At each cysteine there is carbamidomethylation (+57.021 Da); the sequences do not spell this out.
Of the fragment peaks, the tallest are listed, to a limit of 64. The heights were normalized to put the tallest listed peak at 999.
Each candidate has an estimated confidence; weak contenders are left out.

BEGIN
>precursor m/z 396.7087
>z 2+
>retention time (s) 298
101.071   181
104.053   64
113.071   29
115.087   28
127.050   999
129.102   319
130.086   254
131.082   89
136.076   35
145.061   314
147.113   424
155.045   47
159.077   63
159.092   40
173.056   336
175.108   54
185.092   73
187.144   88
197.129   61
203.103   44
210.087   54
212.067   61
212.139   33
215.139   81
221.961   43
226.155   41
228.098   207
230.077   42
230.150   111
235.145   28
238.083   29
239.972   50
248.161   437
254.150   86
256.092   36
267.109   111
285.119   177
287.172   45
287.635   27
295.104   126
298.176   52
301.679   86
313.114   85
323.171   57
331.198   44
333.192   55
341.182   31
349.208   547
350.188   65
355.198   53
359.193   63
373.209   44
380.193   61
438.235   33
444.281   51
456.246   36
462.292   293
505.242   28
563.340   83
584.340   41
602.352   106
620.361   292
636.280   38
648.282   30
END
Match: GDGTITTK
ID confidence: 99%
Could also be: none
Elemental formula: C32H57N9O14; Calculated mass: 791.4025 Da; Precursor error: +0.4 ppm; Explained intensity: 60%; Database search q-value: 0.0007; Measured neutral mass: 791.403 Da; Termini: one end was not made by the enzyme; Stretches of unproven order: G1-D2
Peaks accounted for: 147.11 y1 | 248.16 y2 | 349.21 y3 | 462.29 y4 | 563.34 y5 | 620.36 y6 | 173.06 b2 | 230.08 b3 | 129.10 y1-18 | 130.09 y1-17 | 230.15 y2-18 | 331.20 y3-18 | 444.28 y4-18 | 602.35 y6-18 | 301.68 y6-18^2+ | 359.19 y7-18^2+ | 155.05 b2-18 | 212.07 b3-18 | 313.11 b4-18 | 145.06 a2 | 131.08 internal-GT-28 | 159.08 internal-GT | 175.11 internal-TT-28 | 185.09 internal-TT-18 | 187.14 internal-TI-28 | 197.13 internal-TI-18 | 203.10 internal-TT | 215.14 internal-TI | 373.21 internal-GTIT

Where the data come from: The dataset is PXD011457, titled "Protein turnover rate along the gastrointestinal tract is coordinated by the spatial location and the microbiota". Sample source (organism): Mus musculus. Experimental condition: fraction: SAX fraction pH 3. The protease here was trypsin. The peptide ions were fragmented by HCD.